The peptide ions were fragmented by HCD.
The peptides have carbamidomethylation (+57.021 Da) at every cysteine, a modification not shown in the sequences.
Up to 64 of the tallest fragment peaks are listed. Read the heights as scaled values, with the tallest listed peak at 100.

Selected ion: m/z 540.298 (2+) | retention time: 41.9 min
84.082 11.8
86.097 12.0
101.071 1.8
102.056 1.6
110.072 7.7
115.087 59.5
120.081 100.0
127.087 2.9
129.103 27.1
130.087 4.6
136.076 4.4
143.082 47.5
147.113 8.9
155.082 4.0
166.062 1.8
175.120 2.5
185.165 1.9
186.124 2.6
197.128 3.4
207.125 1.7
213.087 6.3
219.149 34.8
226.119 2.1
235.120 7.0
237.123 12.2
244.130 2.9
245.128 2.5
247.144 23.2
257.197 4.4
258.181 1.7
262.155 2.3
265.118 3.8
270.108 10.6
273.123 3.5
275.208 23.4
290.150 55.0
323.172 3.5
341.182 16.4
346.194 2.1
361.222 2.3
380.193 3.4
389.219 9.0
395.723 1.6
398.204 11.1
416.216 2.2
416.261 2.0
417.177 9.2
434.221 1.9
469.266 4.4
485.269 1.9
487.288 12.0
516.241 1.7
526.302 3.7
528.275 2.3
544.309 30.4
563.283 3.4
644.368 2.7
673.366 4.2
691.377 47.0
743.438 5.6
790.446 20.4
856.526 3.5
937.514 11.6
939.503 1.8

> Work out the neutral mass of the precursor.
Using (m/z − 1.00728) × 2, the mass is 1078.581 Da.

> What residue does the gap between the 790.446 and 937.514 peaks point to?
Observed 147.068, residue mass 147.068, matched to phenylalanine (F).

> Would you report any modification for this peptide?
Yes, it is modified: carbamylation on the N-terminus.

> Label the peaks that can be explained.
| m/z | ion |
|---|---|
| 120.081 | immonium F |
| 115.087 | a1 |
| 290.150 | b2 |
| 143.082 | b1 |
| 691.377 | y6 |
| 219.149 | int. FV-CO |
| 544.309 | y5 |
| 129.103 | y1-H2O |
| 275.208 | y2 |
| 247.144 | int. FV |
| 790.446 | y7 |
| 341.182 | int. PDK |
| 487.288 | y4 |
| 84.082 | immonium K-NH3 |
| 937.514 | y8 |
| 398.204 | int. GPDK |
| 270.108 | int. GPD |
| 417.177 | int. FGPD |
| 389.219 | b3 |
| 147.113 | y1 |
| 213.087 | int. PD |
| 130.087 | y1-NH3 |
| 257.197 | y2-H2O |
| 469.266 | y8²⁺ |
| 673.366 | y6-H2O |
| 155.082 | int. GP |
| 526.302 | y5-H2O |
| 127.087 | int. GP-CO |
| 244.130 | int. DK |
| 262.155 | a2 |
| 361.222 | a3 |
| 346.194 | y6²⁺ |
| 258.181 | y2-NH3 |
| 395.723 | y7²⁺ |

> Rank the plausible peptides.
1. [+43.0058]-VFVFGPDKK (99%)

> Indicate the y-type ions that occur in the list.
y1, y2, y4, y5, y6, y7 and y8.

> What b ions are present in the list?
b1, b2 and b3.